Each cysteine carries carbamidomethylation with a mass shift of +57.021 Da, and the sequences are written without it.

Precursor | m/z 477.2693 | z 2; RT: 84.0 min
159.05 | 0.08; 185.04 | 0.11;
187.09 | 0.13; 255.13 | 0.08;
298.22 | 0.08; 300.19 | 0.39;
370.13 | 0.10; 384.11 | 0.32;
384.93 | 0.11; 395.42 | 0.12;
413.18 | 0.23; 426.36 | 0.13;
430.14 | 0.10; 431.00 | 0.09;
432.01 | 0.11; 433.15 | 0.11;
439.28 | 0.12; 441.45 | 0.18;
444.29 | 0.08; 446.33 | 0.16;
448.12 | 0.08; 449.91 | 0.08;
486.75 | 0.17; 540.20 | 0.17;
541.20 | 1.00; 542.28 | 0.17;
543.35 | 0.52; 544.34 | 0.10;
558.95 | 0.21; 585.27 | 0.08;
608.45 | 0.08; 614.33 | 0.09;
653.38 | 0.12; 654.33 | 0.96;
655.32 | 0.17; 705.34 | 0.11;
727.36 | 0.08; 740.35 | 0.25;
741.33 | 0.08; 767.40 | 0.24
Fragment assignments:
185.04,y1
298.22,y2
426.36,y3
541.20,y4
654.33,y5
767.40,y6
384.11,y6^2
187.09,b2
300.19,b3
413.18,b4
159.05,a2
542.28,y4 13C
655.32,y5 13C
Sequence: DALLDQIR(+10.01) [0.99]
Modified residues: a heavy SILAC label on R8; Precursor mass error: +2.4 ppm; Share of listed intensity explained: 53%; Cleavages seen: 6 of 7; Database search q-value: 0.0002; From protein: Actin nucleation-promoting factor WASL (WASL, O00401); Observed mass: 952.524 Da; Order not shown by the fragments: D1-A2

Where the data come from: Source organism: Homo sapiens. The study identifies interaction partners of the retromer-associated sorting nexin SNX3 in human cells to understand how SNX3-retromer sorts the Wnt chaperone Wntless. GFP, GFP-SNX3 and GFP-SNX12 expressing RPE-1 cells were SILAC-labelled, immunoisolated with GFP traps, pooled and analysed together in one multiplexed LC-MS/MS dataset. Sample details: strain: RPE-1; material: cell lysate; extract: GFP nanotrap immunoprecipitation; silac channels: GFP (light), GFP-SNX3 (medium), GFP-SNX12 (heavy). Digest: trypsin. The instrument was LTQ Orbitrap Velos, and the fragmentation method was CID. Low-resolution MS/MS; allow 0.5 m/z on fragment masses.